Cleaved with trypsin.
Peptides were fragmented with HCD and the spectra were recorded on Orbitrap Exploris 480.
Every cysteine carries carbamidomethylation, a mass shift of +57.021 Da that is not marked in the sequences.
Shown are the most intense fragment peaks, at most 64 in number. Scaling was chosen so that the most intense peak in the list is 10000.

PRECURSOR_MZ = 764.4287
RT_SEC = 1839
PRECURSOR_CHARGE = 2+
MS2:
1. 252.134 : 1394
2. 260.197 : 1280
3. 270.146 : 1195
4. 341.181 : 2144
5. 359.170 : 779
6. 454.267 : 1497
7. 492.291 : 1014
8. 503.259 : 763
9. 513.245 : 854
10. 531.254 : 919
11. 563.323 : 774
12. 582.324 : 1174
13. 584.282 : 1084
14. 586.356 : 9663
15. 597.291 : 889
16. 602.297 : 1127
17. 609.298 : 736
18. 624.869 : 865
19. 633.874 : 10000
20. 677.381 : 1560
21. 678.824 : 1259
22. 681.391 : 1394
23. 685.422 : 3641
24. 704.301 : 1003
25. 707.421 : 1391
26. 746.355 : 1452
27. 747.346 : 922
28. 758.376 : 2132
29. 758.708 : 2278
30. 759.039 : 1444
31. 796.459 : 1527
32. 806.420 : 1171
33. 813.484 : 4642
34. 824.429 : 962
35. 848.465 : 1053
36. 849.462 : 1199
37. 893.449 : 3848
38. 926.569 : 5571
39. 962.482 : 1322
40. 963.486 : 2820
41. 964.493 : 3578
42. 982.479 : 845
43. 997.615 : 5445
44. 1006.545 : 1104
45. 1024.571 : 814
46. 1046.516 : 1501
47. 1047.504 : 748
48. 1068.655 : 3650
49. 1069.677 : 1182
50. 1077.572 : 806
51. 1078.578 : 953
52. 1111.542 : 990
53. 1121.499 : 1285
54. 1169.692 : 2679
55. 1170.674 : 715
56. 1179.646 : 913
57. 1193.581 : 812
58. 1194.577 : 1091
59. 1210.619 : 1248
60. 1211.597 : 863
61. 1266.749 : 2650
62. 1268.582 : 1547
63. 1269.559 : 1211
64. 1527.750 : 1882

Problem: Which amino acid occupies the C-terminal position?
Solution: K = lysine.

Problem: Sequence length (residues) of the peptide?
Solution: Residue count: 16.

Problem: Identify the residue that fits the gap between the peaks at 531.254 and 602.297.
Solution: The observed gap, 71.043, agrees with the residue mass of alanine (A), 71.037.

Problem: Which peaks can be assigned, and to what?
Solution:
ion	m/z
y2 +LK	260.20
y6	586.36
y7 +V	685.42
y8 +Q	813.48
y9 +L	926.57
y10 +A	997.62
y11 +A	1068.66
y12 +T	1169.69
y13 +P	1266.75
y13 2+	633.87
y14 2+ +F	707.42
b4	359.17
b6 +TA	531.25
b7 +A	602.30
y8-NH3	796.46
y13-H2O 2+	624.87
b6-H2O	513.25
b7-H2O	584.28
a6	503.26
internal PTA-H2O	252.13
internal PTA	270.15
internal PTAA	341.18
internal PTAAL	454.27
internal PTAALQ	582.32

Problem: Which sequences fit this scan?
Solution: GGFPTAALQVPTGALK 0.99
Probably mixed in: QAGADAIHPGYGFLSENAAFVR/3 at m/z 764.38, with y4 492.29, y7 806.42, y8 893.45, y11 1210.62